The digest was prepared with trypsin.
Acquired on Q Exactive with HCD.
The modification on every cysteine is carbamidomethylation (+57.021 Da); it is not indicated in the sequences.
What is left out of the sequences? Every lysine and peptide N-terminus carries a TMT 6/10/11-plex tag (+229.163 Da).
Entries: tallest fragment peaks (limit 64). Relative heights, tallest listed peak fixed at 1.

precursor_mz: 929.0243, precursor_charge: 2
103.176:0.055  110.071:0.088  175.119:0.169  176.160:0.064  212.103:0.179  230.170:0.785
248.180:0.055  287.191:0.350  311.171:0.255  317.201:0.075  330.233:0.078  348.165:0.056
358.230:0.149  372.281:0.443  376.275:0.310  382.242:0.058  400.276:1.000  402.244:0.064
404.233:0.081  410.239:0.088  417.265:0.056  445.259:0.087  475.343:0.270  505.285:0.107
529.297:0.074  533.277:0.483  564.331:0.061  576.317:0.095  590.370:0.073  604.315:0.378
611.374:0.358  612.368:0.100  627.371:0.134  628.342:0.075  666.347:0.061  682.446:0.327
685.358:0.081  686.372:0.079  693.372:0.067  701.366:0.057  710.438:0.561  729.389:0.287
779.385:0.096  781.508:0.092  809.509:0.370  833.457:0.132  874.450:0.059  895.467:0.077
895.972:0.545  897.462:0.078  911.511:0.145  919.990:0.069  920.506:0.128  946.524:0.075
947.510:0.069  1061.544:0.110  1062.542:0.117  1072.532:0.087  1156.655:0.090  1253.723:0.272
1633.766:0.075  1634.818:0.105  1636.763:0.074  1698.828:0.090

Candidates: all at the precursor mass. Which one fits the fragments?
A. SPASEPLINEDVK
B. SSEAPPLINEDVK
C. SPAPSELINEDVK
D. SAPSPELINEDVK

B fits best.

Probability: 0.99
Annotation:
230.17	tag ion
317.20	b1
376.28	y1
404.23	b2
475.34	y2
505.29	a3
533.28	b3
576.32	a4
590.37	y3
604.32	b4
627.37	y9++
701.37	b5
833.46	y5
911.51	b7
920.51	parent-NH3++
1253.72	y9